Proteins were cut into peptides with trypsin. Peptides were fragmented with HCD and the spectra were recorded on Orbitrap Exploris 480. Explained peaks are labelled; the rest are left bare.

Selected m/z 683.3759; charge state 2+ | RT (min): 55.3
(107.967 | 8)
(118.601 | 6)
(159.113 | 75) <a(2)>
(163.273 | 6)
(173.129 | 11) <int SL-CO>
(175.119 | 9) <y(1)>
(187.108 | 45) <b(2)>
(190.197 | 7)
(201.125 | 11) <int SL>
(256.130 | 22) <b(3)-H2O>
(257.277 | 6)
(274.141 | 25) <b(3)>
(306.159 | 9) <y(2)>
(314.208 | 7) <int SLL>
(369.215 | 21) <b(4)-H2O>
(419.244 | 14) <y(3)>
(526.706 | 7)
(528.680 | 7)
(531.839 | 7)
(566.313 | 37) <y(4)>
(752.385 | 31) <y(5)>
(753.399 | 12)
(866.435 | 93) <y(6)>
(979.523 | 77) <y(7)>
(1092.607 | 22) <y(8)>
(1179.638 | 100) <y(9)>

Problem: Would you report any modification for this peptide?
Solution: The answer is no.

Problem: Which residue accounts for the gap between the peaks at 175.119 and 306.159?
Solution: Spacing 131.040 -> methionine (M), residue mass 131.040.

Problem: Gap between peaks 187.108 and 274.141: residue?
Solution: The peaks are 87.033 apart, matching serine (S) with residue mass 87.032.

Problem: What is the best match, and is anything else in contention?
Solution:
* SVSLLNWFLMR (secure, 99%)